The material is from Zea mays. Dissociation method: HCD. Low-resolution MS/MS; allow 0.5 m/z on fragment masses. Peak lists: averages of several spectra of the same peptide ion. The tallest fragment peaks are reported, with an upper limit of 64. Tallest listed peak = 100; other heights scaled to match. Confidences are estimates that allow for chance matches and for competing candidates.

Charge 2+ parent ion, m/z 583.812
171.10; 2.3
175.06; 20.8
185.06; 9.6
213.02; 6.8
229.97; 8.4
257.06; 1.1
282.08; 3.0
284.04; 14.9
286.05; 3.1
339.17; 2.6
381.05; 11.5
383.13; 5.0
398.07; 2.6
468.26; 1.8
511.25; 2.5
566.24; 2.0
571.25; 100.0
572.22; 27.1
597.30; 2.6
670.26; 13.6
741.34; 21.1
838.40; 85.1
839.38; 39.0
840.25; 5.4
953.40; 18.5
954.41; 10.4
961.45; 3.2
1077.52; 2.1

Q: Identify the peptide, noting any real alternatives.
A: VNDPAVPLADR (confidence 0.99)

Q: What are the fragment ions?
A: 175.06 -> y1 +R | 571.25 -> y5 | 286.05 -> y5²⁺ | 670.26 -> y6 +V | 741.34 -> y7 +A | 838.40 -> y8 +P | 953.40 -> y9 +D | 398.07 -> a4 | 572.22 -> y5+i | 839.38 -> y8+i | 954.41 -> y9+i

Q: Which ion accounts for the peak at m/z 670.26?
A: mz=670.26; ion=y6; description=the last 6 residues (VPLADR), charge 1+

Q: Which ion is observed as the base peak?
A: At m/z 571.25 the ion is y5, which denotes the last 5 residues (PLADR), charge 1+.